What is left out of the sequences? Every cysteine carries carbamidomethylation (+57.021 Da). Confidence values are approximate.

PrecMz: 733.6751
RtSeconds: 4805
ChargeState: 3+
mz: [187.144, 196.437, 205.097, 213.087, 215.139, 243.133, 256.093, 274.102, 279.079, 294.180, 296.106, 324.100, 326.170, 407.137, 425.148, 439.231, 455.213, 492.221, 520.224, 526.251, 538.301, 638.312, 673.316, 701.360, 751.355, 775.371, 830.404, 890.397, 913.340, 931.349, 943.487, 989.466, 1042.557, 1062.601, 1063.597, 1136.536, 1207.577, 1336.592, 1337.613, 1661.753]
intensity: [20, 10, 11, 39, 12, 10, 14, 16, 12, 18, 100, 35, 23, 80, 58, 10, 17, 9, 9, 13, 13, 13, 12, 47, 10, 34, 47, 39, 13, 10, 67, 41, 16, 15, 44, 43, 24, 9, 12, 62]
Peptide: CYTIPDLEAFVDHTNEFK
Estimated probability: 0.99
Modifications: only the fixed ones
Backbone bonds with an ion: 9 of 17
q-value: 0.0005
Measured neutral mass: 2198.003 Da
Peptide ends: one end was not made by the enzyme
Peak assignments: 294.180 (y2+) | 638.312 (y5+) | 775.371 (y6+) | 890.397 (y7+) | 989.466 (y8+) | 1136.536 (y9+) | 1207.577 (y10+) | 324.100 (b2+) | 425.148 (b3+) | 407.137 (b3-H2O+) | 520.224 (b4-H2O+) | 296.106 (a2+) | 187.144 (int(TI-CO)) | 213.087 (int(PD)) | 215.139 (int(TI)) | 243.133 (int(LE)) | 326.170 (int(IPD)) | 455.213 (int(PDLE)) | 526.251 (int(PDLEA)) | 673.316 (int(PDLEAF))

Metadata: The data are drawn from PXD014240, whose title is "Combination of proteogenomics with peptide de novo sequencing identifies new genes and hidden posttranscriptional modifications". The sample under study is from Sordaria macrospora. Conditions of this sample: strain: R19027 (wild type); genotype: wild type; genome: PRJNA391581; material: mycelium; time: 7 days; medium: BMM liquid medium; method: trypsin digestion, pH 8. Protease: trypsin.